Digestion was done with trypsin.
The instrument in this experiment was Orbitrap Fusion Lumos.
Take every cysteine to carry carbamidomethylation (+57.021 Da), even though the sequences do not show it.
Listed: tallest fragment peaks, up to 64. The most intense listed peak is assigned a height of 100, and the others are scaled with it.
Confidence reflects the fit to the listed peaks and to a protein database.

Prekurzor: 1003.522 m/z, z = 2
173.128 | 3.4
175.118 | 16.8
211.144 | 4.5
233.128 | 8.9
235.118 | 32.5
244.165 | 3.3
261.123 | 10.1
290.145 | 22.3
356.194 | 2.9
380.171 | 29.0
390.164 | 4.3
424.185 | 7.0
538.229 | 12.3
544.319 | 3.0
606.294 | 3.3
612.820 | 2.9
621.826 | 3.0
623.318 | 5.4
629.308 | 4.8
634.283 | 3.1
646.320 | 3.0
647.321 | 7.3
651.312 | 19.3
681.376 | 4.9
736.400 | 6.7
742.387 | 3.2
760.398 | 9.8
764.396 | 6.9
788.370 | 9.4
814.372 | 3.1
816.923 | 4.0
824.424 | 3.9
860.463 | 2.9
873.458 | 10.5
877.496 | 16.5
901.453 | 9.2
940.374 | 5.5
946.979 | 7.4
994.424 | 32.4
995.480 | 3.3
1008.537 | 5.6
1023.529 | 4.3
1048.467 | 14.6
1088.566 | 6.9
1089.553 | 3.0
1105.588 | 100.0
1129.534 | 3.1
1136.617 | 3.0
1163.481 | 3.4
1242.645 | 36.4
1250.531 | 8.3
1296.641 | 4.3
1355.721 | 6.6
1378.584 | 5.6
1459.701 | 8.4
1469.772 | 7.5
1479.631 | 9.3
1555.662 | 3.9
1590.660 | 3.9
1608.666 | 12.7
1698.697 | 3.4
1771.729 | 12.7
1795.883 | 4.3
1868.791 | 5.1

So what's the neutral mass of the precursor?
Result 2005.029 Da; calc: (m/z − 1.00728) × 2.

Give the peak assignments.
ion	m/z
y1	175.118
b2	211.144
int(PY-CO)	233.128
int(HP)	235.118
int(PY)	261.123
b3-H2O	356.194
int(PYY)	424.185
int(PYYN)	538.229
y4	544.319
y10++	621.826
a5	623.318
b5-NH3	634.283
b5	651.312
y5	681.376
a6	736.400
b6	764.396
int(PYYNIH)	788.370
y13++	816.923
y7-NH3	860.463
a7	873.458
y7	877.496
b7	901.453
y15++	946.979
y8	1008.537
y9-NH3	1088.566
y9	1105.588
y10	1242.645
y11	1355.721
y12	1469.772
y14	1795.883

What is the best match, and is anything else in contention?
#1 IPYYNIHPMPVHLQQR [0.99]

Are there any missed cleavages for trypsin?
Missed sites: 0.

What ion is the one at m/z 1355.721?
The m/z 1355.721 peak is y11, meaning the last 11 residues (IHPMPVHLQQR), charge 1+.

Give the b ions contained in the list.
b2, b5, b6 and b7.